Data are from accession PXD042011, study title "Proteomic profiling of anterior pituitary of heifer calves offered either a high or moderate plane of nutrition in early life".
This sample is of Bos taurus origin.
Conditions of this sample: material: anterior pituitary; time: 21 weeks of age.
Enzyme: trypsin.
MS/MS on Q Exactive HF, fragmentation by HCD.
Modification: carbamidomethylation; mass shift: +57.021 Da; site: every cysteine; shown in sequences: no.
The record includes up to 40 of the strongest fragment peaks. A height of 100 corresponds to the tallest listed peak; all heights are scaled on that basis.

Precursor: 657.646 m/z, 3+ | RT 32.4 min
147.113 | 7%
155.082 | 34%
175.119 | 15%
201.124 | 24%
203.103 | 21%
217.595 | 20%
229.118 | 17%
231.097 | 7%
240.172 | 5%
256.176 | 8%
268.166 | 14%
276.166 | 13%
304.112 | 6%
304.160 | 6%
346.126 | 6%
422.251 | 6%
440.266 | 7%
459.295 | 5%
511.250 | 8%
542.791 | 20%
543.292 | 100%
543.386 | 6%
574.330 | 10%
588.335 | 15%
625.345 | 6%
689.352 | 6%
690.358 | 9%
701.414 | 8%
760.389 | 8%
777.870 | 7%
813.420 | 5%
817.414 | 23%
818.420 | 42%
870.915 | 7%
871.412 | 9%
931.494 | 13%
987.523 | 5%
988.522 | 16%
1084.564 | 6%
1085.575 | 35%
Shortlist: {"TEDAEAQREQLYFQSR": 0.90}
Formula: C83H127N25O31
Theoretical neutral mass: 1969.9130 Da
Bond coverage: 4 of 15
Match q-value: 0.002
Order not shown by the fragments: T1-E2, A4-Q10, L11-S15
Ions assigned: 175.119 -> y1 | 203.103 -> a2 | 231.097 -> b2 | 346.126 -> b3 | 813.420 -> y6 | 870.915 -> y14²⁺ | 871.412 -> y14²⁺+i